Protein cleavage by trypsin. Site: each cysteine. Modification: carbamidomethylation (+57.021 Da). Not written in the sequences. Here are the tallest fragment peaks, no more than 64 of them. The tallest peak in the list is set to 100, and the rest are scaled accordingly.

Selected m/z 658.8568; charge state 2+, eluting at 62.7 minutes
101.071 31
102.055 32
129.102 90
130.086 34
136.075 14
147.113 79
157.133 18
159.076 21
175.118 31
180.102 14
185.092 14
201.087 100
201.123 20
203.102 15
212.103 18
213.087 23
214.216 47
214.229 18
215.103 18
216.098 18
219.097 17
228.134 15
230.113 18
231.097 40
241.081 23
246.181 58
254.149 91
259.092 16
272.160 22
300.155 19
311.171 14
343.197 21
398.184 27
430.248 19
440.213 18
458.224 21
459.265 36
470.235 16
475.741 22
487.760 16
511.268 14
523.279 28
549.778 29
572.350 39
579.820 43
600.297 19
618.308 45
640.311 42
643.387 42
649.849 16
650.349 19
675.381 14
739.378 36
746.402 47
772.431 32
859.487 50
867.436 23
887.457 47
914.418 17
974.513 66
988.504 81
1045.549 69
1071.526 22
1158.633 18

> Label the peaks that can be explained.
y1 = 147.113, y2 = 246.181, y5 = 618.308, y6 = 746.402, y7 = 859.487, y7^2 = 430.248, y8 = 974.513, y8^2 = 487.760, y9 = 1045.549, y9^2 = 523.279, y10 = 1158.633, y10^2 = 579.820, b2 = 159.076, b3 = 272.160, b4 = 343.197, b5 = 458.224, b10 = 1071.526, y1-H2O = 129.102, y1-NH3 = 130.086, y5-H2O = 600.297, b3-H2O = 254.149, b5-H2O = 440.213, prec-H2O^2 = 649.849, int EE-CO = 231.097, int EE-H2O = 241.081, int EE = 259.092, int LAD = 300.155, imm E = 102.055, prec-H2O^2 isotope = 650.349

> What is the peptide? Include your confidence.
GTLADLKNEEVK, very high, 99%
Probable second peptide in the scan: IM[Oxidation]HLEVQTEEA, 2+, precursor 658.31. Ions: y2 = 219.097, b3 = 398.184, b4 = 511.268, b5 = 640.311, b6 = 739.378, b7 = 867.436